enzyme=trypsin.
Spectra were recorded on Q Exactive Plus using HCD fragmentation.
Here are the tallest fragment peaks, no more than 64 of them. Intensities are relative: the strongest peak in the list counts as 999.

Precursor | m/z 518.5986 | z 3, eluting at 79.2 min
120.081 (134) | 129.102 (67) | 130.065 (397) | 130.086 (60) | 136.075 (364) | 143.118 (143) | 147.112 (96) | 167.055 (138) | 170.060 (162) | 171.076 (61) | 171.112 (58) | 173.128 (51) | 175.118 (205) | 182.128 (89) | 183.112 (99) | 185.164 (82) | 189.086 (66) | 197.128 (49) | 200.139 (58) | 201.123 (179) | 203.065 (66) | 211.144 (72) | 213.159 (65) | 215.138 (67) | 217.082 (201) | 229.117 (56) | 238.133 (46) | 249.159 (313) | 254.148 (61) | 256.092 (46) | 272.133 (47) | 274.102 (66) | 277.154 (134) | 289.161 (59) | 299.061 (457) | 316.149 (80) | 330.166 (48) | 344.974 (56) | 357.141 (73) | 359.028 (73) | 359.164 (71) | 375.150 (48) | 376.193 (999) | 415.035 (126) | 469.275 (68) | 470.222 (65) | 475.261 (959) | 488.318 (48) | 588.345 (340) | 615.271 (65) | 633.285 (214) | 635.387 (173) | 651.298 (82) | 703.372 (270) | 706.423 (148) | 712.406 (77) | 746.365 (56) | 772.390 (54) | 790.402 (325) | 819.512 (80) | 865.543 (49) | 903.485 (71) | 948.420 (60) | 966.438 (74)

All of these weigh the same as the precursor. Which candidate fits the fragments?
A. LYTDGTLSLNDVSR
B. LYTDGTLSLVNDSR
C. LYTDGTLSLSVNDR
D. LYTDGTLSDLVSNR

LYTDGTLSDLVSNR, option D.

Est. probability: 0.99
Peaks accounted for:
y1 +R	175.118
y2 +N	289.161
y3 +S	376.193
y4 +V	475.261
y4^2+	238.133
y5 +L	588.345
y6 +D	703.372
y7 +S	790.402
y8 +L	903.485
b2 +LY	277.154
b6	651.298
b9 +LSD	966.438
y2-NH3	272.133
y3-NH3	359.164
y7-H2O	772.390
b6-H2O	633.285
b7-H2O	746.365
b9-H2O	948.420
a2	249.159
internal LS-CO	173.128
internal LS-H2O	183.112
internal LV-CO	185.164
internal TD-CO	189.086
internal TL-H2O	197.128
internal LS	201.123
internal SD	203.065
internal LV	213.159
internal TL	215.138
internal TD	217.082
internal DL	229.117
internal TDG-H2O	256.092
internal TDG	274.102
internal LSD	316.149
internal TDGT	375.150
immonium Y	136.075